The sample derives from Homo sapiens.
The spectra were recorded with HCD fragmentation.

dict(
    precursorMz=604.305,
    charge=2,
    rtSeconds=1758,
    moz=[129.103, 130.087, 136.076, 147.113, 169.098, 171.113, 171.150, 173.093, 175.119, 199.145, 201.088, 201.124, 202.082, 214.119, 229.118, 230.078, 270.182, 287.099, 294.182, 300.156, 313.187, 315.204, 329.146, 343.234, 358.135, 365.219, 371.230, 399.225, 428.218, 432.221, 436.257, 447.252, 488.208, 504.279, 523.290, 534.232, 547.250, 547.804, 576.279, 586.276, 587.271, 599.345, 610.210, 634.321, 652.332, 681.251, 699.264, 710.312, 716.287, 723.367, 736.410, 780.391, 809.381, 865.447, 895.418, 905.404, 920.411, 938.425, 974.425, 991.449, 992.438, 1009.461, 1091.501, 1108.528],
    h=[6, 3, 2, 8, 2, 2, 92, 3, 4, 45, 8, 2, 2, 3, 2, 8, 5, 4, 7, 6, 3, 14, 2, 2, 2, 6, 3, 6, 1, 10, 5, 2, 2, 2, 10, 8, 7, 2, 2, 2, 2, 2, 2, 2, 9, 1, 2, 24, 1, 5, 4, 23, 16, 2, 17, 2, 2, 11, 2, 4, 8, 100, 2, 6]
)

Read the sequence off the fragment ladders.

Neutral mass 1206.595 Da (precursor m/z 604.305, 2+).

Start at 19.018 (water plus a proton) and follow the y series from the C-terminus:
y1 147.113: +128.095 = K
y2 294.182: +147.069 = F
y3 365.219: +71.037 = A
y4 436.257: +71.038 = A
y5 523.290: +87.033 = S
y6 652.332: +129.042 = E
y7 723.367: +71.035 = A
y8 780.391: +57.024 = G
y9 895.418: +115.027 = D
y10 1009.461: +114.043 = N
y11 1108.528: +99.067 = V
Going from the last y ion to the whole peptide (MH+): 99.07 = V

b ions: N-terminus first, starting mass one proton (1.007):
b2 199.145: +198.138 = maybe V + V
b3 313.187: +114.042 = N
b4 428.218: +115.031 = D

Peptide matched to the spectrum: VVNDGAESAAFK, computed mass 1206.588 Da.

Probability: 99%
Marked peaks: 129.10: y1-18, 130.09: y1-17, 147.11: y1, 171.15: a2, 173.09: internal-AE-28, 199.15: b2, 201.09: internal-AE, 202.08: internal-ND-28, 214.12: internal-VN, 230.08: internal-ND, 287.10: internal-NDG, 294.18: y2, 313.19: b3, 329.15: internal-VND, 358.14: internal-NDGA, 365.22: y3, 428.22: b4, 436.26: y4, 523.29: y5, 634.32: y6-18, 652.33: y6, 723.37: y7, 780.39: y8, 895.42: y9, 991.45: y10-18, 992.44: y10-17, 1009.46: y10, 1091.50: y11-17, 1108.53: y11